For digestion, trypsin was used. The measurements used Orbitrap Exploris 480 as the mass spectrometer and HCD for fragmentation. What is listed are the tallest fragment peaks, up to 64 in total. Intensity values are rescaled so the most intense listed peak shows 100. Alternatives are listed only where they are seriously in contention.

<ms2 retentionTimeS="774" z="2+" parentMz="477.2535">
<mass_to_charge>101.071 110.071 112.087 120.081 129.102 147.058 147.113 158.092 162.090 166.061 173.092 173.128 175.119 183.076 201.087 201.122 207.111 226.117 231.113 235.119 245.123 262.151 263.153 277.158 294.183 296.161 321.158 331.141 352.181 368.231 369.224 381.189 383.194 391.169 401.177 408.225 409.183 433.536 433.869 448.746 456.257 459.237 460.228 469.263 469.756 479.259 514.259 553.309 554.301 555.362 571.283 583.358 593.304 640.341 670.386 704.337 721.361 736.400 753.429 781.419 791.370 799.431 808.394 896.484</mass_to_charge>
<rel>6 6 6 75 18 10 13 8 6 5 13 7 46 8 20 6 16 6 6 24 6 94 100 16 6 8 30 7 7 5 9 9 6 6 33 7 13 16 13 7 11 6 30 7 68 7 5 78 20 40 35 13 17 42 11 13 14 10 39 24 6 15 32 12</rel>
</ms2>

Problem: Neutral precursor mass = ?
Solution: It comes to 952.492 Da, via (m/z − 1.00728) × 2.

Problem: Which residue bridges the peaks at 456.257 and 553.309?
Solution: They sit 97.052 apart, and that matches proline (P) (residue mass 97.053).

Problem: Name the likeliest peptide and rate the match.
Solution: {"EALSPSPRP": "90%"}

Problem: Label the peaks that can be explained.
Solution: 553.31 [y5], 640.34 [y6], 753.43 [y7], 201.09 [b2], 277.16 [y5 2+], 173.09 [a2], 456.26 [y4], 736.40 [y7-NH3], 369.22 [y3], 296.16 [b3-H2O], 183.08 [b2-H2O], 383.19 [b4-H2O], 112.09 [R-NH3 immonium]

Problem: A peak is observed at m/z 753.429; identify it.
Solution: m/z 753.429, ion y7, the last 7 residues (LSPSPRP), charge 1+.

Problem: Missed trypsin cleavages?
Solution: None were missed.

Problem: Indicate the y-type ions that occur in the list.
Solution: y3, y4, y5, y6 and y7.

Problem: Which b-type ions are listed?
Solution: b2.